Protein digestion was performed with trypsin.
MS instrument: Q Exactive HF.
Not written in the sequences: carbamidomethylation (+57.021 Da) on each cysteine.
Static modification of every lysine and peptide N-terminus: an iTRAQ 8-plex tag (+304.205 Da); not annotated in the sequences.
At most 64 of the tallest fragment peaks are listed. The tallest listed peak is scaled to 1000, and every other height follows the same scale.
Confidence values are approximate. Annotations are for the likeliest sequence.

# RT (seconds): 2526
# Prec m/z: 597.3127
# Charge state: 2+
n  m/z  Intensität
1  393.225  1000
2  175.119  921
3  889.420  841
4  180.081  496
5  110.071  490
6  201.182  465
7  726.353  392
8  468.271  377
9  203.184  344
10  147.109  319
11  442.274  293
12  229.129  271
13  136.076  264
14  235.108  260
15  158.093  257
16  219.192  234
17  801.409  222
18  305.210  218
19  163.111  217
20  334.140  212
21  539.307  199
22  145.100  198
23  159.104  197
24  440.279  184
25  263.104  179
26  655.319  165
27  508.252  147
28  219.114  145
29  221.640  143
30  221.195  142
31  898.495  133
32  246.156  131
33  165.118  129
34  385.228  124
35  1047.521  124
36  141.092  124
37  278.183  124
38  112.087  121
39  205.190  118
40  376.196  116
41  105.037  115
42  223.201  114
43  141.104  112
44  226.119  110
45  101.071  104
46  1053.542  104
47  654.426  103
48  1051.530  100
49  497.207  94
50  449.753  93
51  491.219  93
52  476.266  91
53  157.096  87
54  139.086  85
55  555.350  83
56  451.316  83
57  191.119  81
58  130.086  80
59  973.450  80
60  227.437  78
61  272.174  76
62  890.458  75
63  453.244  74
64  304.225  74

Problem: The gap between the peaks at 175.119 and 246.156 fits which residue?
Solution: The distance between the peaks is 71.037, which fits the residue mass of alanine (A), 71.037.

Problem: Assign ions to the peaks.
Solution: y1 175.119; y2 246.156; y3 393.225; y4 508.252; y5 655.319; y6 726.353; b1 468.271; b4 801.409; y1-NH3 158.093; y2-NH3 229.129; y3-NH3 376.196; a1 440.279; AFD internal 334.140; imm(R-NH3) 112.087; imm(Y) 136.076

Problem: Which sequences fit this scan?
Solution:
1. YAFDFAR (prob. 0.99)